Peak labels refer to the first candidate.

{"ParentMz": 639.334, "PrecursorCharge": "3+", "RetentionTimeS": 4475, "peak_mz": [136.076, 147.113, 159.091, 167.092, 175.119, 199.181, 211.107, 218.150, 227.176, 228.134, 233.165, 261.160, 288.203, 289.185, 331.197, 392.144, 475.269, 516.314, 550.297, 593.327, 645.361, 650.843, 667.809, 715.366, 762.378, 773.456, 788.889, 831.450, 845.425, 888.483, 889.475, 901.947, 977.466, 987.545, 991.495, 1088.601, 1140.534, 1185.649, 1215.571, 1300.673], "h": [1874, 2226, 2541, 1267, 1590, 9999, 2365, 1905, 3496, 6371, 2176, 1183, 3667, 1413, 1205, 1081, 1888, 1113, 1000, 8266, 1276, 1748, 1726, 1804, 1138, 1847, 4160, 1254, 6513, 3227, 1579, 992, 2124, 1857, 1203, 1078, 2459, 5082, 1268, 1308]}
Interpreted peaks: 136.076 = imm. Y, 147.113 = y1, 159.091 = imm. W, 199.181 = a2, 218.150 = y2, 227.176 = b2, 289.185 = y3, 475.269 = y4, 550.297 = int ILEH[Carbamidomethyl], 667.809 = y11++, 762.378 = y7, 845.425 = y14++, 901.947 = y15++, 977.466 = y9, 1140.534 = y10
Leading candidate: LIILEH[Carbamidomethyl]YSQASEWAAK
Posterior probability: 85%
Mods: carbamidomethylation on H6; Theoretical neutral mass: 1914.9840 Da; Share of listed intensity explained: 41%; Protein match: Glucosamine-6-phosphate deaminase 1 (GNPDA1, P46926); Residues: 3-18; Organism: Homo sapiens

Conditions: This one is from Homo sapiens. enzyme=trypsin. The measurements used Q Exactive HF as the mass spectrometer and HCD for fragmentation.